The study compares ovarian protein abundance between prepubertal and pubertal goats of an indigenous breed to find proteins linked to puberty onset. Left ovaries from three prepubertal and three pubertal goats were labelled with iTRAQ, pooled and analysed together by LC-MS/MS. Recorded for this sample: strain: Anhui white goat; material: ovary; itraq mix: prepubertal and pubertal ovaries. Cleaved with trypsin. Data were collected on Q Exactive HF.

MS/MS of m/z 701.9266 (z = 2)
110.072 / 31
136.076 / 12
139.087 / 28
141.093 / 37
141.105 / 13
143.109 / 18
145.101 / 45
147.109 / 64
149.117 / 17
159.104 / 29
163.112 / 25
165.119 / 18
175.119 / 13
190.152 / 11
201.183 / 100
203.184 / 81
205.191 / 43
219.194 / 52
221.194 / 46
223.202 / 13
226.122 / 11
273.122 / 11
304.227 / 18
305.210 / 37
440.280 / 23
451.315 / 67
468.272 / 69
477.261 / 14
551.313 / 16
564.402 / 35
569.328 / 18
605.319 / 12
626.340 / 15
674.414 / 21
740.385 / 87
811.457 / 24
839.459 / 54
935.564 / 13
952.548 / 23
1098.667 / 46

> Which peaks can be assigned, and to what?
451.315 [y1]; 564.402 [y2]; 468.272 [b1]; 569.328 [b2]; 626.340 [b3]; 740.385 [b4]; 839.459 [b5]; 952.548 [b6]; 551.313 [b2-H2O]; 440.280 [a1]; 811.457 [a5]; 136.076 [imm. Y]; 305.210 [intact tag]

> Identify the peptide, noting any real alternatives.
[iTRAQ8plex]-YTGNVIK[iTRAQ8plex] - 0.98

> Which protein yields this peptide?
serine C-palmitoyltransferase (SPTLC2, A0A452FLI5), residues 162 to 168; number of other genes with the same peptide: 1.